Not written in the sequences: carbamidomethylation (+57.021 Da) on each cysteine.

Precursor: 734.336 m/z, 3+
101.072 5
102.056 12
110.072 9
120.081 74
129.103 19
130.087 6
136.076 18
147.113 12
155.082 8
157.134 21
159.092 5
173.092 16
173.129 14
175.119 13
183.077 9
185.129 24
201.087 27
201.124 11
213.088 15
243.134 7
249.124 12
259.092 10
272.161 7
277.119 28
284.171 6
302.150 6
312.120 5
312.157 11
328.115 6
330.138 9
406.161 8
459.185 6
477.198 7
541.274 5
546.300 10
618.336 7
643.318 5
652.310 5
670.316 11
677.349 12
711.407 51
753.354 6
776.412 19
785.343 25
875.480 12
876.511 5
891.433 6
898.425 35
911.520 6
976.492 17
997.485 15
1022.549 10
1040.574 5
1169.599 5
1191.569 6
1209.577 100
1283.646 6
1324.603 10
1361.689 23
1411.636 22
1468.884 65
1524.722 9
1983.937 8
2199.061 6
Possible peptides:
- EAFEEALSDPDVLDEEQHK: 99%
Explained intensity: 62%
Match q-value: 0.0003
Measured neutral mass: 2199.986 Da
Stretches of unproven order: E1-A2, F3-E4, E5-A6, P10-V12, E16-Q17
Fragment matches: 147.113 y_1; 284.171 y_2; 541.274 y_4; 670.316 y_5; 785.343 y_6; 898.425 y_7; 1209.577 y_10; 1324.603 y_11; 1411.636 y_12; 1524.722 y_13; 201.087 b_2; 477.198 b_4; 129.103 y_1-H2O; 130.087 y_1-NH3; 652.310 y_5-H2O; 1191.569 y_10-H2O; 183.077 b_2-H2O; 459.185 b_4-H2O; 102.056 a_1; 173.092 a_2; 157.134 internal-AL-CO; 173.129 internal-LS-CO; 185.129 internal-AL; 201.124 internal-LS; 213.088 internal-DP; 249.124 internal-FE-CO; 259.092 internal-EE; 272.161 internal-ALS; 277.119 internal-FE; 312.157 internal-PDV; 328.115 internal-DPD; 406.161 internal-FEE; 101.072 imm(Q); 110.072 imm(H); 120.081 imm(F)

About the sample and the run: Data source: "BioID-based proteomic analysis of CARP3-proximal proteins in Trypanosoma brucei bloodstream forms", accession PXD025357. Taxon: Trypanosoma brucei. Experimental condition: material: cells; time: bloodstream form. Proteolysis was carried out with trypsin. Source instrument: Q Exactive. Charge deconvolution was applied to those fragments whose charge was readable.